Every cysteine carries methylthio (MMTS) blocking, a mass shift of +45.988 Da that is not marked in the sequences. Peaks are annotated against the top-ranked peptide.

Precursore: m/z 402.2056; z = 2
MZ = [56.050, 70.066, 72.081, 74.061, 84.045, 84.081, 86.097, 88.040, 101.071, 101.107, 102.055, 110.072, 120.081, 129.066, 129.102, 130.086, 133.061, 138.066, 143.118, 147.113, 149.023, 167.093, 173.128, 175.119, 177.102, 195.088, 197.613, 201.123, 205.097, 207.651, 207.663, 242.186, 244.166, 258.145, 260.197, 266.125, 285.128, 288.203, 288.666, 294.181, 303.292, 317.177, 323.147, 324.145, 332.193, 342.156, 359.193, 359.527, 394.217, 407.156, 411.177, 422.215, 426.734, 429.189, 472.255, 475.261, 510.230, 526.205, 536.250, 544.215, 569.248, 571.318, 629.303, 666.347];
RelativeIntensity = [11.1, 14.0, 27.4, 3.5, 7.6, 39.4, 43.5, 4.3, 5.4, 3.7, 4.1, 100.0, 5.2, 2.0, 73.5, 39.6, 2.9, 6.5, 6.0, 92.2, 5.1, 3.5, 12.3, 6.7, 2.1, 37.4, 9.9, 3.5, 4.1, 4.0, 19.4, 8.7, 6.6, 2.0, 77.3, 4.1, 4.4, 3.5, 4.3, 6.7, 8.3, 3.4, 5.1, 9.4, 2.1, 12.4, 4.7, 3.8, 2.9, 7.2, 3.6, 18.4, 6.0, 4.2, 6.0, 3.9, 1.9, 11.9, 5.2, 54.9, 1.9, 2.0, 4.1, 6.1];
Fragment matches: 147.113: y_1 +K; 260.197: y_2 +I; 666.347: y_6; 195.088: b_2 +HG; 342.156: b_3 +F; 429.189: b_4 +S; 544.215: b_5 +D; 129.102: y_1-H2O; 130.086: y_1-NH3; 242.186: y_2-H2O; 324.145: b_3-H2O; 411.177: b_4-H2O; 526.205: b_5-H2O; 167.093: a_2; 177.102: int. GF-CO; 205.097: int. GF; 407.156: int. GFSD; 84.081: Imm-K-NH3; 86.097: Imm-L/I; 88.040: Imm-D; 101.107: Imm-K; 110.072: Imm-H; 120.081: Imm-F
Leading candidate: HGFSDIK (0.99)
Mods: none | Elemental formula: C36H54N10O11 | Mass error: -0.9 ppm | Matched intensity: 71% | Species: Mus musculus | Neutral mass: 802.397 Da

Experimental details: Species sampled: Mus musculus. Sample details: strain: TSGFP trophoblast stem cell line; material: trophoblast stem cells; genotype: Tbl1x-3xFlag overexpression; treatment: PD0325901; dose: 3 µM; extract: anti-FLAG co-immunoprecipitation of nuclear extract, on-bead digest; method: Q Exactive HF. Enzyme: trypsin. Frag. method: HCD.